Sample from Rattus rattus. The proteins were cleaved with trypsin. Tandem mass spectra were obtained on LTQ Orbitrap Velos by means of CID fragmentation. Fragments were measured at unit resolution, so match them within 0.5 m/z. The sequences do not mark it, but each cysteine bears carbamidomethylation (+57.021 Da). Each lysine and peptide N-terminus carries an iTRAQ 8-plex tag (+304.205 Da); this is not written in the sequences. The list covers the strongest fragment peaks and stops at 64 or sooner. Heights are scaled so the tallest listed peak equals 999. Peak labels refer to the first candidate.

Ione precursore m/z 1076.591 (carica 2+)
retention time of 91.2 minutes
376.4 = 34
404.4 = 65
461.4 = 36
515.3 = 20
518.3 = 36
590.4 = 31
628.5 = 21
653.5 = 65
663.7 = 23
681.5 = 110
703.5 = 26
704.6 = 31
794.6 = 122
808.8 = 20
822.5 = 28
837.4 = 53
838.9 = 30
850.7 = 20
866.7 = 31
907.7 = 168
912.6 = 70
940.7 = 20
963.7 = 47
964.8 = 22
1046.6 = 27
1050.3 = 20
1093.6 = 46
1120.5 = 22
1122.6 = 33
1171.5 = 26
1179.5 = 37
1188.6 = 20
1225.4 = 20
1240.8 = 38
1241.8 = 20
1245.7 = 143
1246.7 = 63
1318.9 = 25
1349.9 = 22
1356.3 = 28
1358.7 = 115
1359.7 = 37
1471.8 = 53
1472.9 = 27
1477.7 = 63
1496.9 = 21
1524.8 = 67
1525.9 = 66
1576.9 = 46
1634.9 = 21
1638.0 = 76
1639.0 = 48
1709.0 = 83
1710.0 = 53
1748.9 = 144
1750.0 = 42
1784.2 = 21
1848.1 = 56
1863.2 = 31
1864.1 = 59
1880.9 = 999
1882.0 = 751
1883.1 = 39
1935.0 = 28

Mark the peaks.
m/z 376.4: a1
m/z 404.4: b1
m/z 461.4: b2
m/z 515.3: y5
m/z 518.3: b3
m/z 628.5: y6
m/z 653.5: a4
m/z 681.5: b4
m/z 794.6: b5
m/z 907.7: b6
m/z 912.6: y9
m/z 1093.6: b8
m/z 1171.5: y11-NH3
m/z 1188.6: y11
m/z 1240.8: b9
m/z 1241.8: b9 M+1
m/z 1245.7: y12
m/z 1246.7: y12 M+1
m/z 1358.7: y13
m/z 1359.7: y13 M+1
m/z 1471.8: y14
m/z 1472.9: y14 M+1
m/z 1496.9: a12
m/z 1524.8: b12
m/z 1525.9: b12 M+1
m/z 1634.9: y15
m/z 1638.0: b13
m/z 1639.0: b13 M+1
m/z 1709.0: b14
m/z 1710.0: b14 M+1
m/z 1748.9: y17
m/z 1750.0: y17 M+1
m/z 1863.2: b16-H2O
m/z 1864.1: b16-NH3
m/z 1880.9: b16
m/z 1882.0: b16 M+1

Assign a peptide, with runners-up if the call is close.
VGGYILGEFGNLIAGDPR (0.99)